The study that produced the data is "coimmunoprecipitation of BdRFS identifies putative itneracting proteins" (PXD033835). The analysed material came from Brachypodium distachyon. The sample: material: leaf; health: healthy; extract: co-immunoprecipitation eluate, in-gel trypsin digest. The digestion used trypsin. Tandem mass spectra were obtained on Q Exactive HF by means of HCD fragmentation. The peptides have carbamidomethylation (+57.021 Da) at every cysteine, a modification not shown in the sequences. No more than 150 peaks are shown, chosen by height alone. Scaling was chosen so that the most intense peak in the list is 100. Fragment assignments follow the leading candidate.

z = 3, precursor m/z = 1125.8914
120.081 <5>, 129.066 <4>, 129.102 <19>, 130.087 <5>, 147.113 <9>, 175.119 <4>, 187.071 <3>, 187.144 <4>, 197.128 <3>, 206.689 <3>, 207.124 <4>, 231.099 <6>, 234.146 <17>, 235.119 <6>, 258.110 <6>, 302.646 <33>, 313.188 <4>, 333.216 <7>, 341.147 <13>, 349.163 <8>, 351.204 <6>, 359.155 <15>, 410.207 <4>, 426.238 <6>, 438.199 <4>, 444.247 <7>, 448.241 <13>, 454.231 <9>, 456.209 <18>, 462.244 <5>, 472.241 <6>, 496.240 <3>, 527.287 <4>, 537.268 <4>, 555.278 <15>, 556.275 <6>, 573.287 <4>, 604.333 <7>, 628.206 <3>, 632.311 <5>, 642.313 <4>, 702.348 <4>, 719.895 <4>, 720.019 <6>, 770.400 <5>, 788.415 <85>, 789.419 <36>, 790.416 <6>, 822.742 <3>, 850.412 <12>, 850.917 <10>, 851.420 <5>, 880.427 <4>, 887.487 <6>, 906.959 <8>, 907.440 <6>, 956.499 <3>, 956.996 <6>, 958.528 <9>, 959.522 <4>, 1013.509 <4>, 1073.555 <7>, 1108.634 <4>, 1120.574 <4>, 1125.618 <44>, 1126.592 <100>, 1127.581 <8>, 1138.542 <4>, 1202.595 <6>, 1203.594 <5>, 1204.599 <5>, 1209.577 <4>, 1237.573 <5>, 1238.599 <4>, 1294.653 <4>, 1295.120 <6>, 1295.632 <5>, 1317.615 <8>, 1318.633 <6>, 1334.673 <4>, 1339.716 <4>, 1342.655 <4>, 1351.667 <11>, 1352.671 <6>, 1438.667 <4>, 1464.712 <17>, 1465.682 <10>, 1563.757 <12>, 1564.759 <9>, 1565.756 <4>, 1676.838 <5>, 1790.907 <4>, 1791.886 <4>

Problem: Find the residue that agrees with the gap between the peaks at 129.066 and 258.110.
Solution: Delta = 129.044; match: glutamate (E) (residue mass 129.043).

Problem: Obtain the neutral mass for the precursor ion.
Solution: (m/z − 1.00728) × 3 = 3374.652 Da.

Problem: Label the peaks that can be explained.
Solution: y1 +K at 147.113, y2 +S at 234.146, y3 +V at 333.216, y4 +D at 448.241, y6 +GV at 604.333, y8 +PS at 788.415, y9 +V at 887.487, y9^2 at 444.247, y10 +A at 958.528, y11 +D at 1073.555, y11^2 at 537.268, y12 +E at 1202.595, y13 +D at 1317.615, y14 +F at 1464.712, y15 +V at 1563.757, y16 +I at 1676.838, y17 +N at 1790.907, b2 +AG at 129.066, b3 +E at 258.110, b4 +T at 359.155, b5 +I at 472.241, b6 +T at 573.287, b13 at 1351.667, b16^2 +PHN at 850.412, b17^2 +I at 906.959, b18^2 +V at 956.499, b22^2 at 1209.577, b24^2 +AV at 1294.653, y1-H2O at 129.102, y1-NH3 at 130.087, y8-H2O at 770.400, b4-H2O at 341.147, b5-H2O at 454.231, b6-H2O at 555.278, b7-H2O at 702.348, int(GE) at 187.071, int(VP) at 197.128, int(PH-CO) at 207.124, int(ET) at 231.099, int(PH) at 235.119, int(PHN) at 349.163, int(PSGVD) at 456.209, int(PHNI) at 462.244, imm F at 120.081, y8 isotope at 789.419, y8 2nd isotope at 790.416, b16^2 isotope at 850.917, b16^2 2nd isotope at 851.420, b18^2 isotope at 956.996, y12 isotope at 1203.594, y12 2nd isotope at 1204.599, b13 isotope at 1352.671, y15 isotope at 1564.759, y15 2nd isotope at 1565.756

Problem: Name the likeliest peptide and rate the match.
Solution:
1) AGETITFKNNAGFPHNIVFDEDAVPSGVDVSK - 99%

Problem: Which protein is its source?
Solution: Plastocyanin (LOC100827604, I1H252), residues 82 to 113.